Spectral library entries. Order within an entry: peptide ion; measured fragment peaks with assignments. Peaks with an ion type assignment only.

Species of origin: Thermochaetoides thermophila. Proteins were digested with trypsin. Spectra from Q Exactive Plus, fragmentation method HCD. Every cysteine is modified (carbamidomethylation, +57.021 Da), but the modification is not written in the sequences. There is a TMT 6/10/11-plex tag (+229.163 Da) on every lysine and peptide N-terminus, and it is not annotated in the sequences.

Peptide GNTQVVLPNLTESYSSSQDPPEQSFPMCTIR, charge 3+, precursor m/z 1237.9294
136.075	4	imm. Y
175.118	9	y1
212.102	8	internal PN
227.101	4	internal PE
230.169	6	whole tag
288.201	3	y2
324.153	4	internal PPE
325.186	8	internal LPN
389.247	4	y3
426.233	3	internal PNLT
438.268	3	internal LPNL
452.213	8	internal PPEQ
539.244	4	internal PPEQS
549.279	3	y4
555.277	3	internal PNLTE
630.340	13	b4
683.313	4	y11^2
686.312	4	internal PPEQSF
701.412	3	a5
722.836	3	y12-H2O^2
729.408	32	b5
731.842	67	y12^2
760.348	3	y6-NH3
777.373	62	y6
800.480	4	a6
828.475	66	b6
913.568	3	a7
924.440	15	y7
941.559	100	b7
1011.472	18	y8
1122.506	4	y9-NH3
1139.532	16	y9
1152.651	5	b9
1265.741	7	b10
1268.571	5	y10
1365.625	11	y11
1462.676	54	y12
1577.702	5	y13
Probability: 0.99

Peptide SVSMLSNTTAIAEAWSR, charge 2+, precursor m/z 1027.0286
159.091	17	imm. W
175.118	45	y1
230.169	100	whole tag
262.150	10	y2
289.207	11	a1
317.201	57	b1
388.274	27	a2
416.269	42	b2
503.301	49	b3
519.266	43	y4
606.347	20	a4
616.328	10	b4-H2O
634.341	63	b4
648.308	14	y5
719.345	24	y6
719.429	11	a5
747.426	61	b5
832.426	15	y7
834.458	28	b6
903.471	18	y8
948.497	19	b7
1004.508	20	y9
1018.026	45	parent-H2O^2
1018.525	78	parent-NH3^2
1049.549	12	b8
1105.565	20	y10
1150.599	16	b9
1203.612	10	b10-H2O
1219.601	19	y11
1221.629	29	b10
1306.635	63	y12
1334.723	18	b11
1405.747	9	b12
1419.722	29	y13
1534.784	13	b13
1550.757	14	y14
1637.790	22	y15
Probability: 0.99

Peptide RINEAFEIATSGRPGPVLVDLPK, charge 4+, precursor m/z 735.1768
120.081	9	imm. F
230.170	14	whole tag
237.167	16	y2^2
371.723	9	b4^2
376.275	19	y1
407.241	8	b5^2
473.327	100	y2
480.776	13	b6^2
545.297	72	b7^2
558.975	7	b13^3
586.411	30	y3
601.839	34	b8^2
637.358	25	b9^2
675.707	8	b17^3
687.881	7	b10^2
701.439	28	y4
713.401	19	b18^3
730.677	12	parent-H2O^4
730.927	19	parent-NH3^4
731.177	18	parent-NH3^4+i
738.958	7	y12^2
746.425	11	b19^3
782.473	18	y13^2
784.766	40	b20^3
796.449	7	b5-NH3
800.507	12	y5
813.477	8	b5
822.465	8	b21^3
829.447	10	b13-NH3^2
832.998	42	y14^2
837.959	7	b13^2
868.516	64	y15^2
906.485	5	b15-NH3^2
913.591	5	y6
925.059	26	y16^2
960.547	6	b6
989.581	12	y17^2
1004.537	5	b17-NH3^2
1013.057	10	b17^2
1063.114	7	y18^2
1069.599	14	b18^2
1072.558	4	b7-NH3
1089.588	19	b7
1098.637	6	y19^2
1168.131	5	b20-NH3^2
1176.646	48	b20^2
1233.190	8	b21^2
Probability: 0.99